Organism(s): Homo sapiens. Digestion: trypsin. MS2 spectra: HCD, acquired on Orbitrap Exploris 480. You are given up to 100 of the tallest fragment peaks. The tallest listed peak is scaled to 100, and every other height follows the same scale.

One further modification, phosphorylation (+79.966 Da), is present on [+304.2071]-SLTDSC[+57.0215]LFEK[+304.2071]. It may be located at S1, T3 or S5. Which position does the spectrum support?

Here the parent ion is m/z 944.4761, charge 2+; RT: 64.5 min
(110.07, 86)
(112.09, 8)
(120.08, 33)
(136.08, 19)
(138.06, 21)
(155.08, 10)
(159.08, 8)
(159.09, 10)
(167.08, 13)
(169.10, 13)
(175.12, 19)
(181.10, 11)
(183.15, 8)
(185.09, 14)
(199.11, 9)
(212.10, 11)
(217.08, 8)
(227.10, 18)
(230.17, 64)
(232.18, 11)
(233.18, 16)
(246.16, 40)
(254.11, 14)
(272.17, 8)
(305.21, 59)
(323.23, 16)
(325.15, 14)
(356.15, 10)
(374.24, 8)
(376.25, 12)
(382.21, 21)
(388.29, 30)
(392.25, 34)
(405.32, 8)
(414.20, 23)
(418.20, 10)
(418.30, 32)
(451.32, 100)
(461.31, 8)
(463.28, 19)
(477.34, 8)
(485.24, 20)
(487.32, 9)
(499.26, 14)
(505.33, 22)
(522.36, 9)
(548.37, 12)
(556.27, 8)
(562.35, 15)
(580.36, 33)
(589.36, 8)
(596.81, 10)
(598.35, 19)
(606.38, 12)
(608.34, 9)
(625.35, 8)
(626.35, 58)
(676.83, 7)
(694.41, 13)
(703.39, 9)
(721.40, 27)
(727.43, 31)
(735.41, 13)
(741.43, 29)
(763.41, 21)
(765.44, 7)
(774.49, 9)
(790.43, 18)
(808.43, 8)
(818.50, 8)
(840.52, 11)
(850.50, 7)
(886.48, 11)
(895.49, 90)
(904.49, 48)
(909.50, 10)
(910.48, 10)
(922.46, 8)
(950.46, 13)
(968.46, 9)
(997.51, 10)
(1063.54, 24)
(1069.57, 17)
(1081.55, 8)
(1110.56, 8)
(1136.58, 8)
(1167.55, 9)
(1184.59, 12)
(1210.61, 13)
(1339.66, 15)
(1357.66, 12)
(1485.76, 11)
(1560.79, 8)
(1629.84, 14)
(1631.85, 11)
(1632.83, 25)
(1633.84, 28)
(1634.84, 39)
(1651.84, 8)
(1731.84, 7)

b3 at 606.38, b4 at 721.40 and y6 at 1167.55 can be matched with the modification on S5, but not with it on T3. Looking at b1 at 392.25, b2 at 505.33 and b4 at 721.40, the match is with S5, not with S1. It sits on S5: [+304.2071]-SLTDS[+79.9663]C[+57.0215]LFEK[+304.2071].

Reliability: almost certain, 99%
Fragment ions: 120.08 (imm. F), 305.21 (tag ion), 392.25 (b1), 451.32 (y1), 477.34 (a2), 487.32 (b2-H2O), 505.33 (b2), 562.35 (y2-H2O), 580.36 (y2), 606.38 (b3), 703.39 (b4-H2O), 721.40 (b4), 727.43 (y3), 790.43 (b5-H3PO4), 840.52 (y4), 895.49 (p-H3PO4 2+), 950.46 (b6-H3PO4), 1063.54 (b7-H3PO4), 1069.57 (y6-H3PO4), 1167.55 (y6), 1184.59 (y7-H3PO4), 1210.61 (b8-H3PO4), 1339.66 (b9-H3PO4)